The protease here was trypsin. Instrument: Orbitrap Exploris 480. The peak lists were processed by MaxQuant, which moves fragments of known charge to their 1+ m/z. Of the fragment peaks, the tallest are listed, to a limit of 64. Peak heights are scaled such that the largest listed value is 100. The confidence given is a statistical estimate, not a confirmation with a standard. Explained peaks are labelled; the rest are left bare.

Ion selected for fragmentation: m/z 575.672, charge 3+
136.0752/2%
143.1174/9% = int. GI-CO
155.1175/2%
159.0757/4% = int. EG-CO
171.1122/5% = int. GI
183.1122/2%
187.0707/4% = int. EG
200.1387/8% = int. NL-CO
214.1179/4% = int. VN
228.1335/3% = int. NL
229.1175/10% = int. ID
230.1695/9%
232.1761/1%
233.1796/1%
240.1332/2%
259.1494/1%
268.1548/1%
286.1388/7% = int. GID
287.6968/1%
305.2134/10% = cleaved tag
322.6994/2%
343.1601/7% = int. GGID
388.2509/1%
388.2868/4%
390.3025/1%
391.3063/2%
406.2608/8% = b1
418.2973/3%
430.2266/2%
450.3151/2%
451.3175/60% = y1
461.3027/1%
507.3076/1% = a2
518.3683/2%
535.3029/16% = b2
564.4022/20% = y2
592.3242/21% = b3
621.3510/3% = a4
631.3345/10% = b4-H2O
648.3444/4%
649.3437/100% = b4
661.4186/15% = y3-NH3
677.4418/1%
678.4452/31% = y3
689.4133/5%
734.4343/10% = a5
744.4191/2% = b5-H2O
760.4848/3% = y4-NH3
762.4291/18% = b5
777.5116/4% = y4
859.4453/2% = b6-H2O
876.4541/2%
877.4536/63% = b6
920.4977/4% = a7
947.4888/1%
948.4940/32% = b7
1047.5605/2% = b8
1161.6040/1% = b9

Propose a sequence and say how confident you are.
* [TMTpro]-TEGGIDAVNLK[TMTpro] (0.99)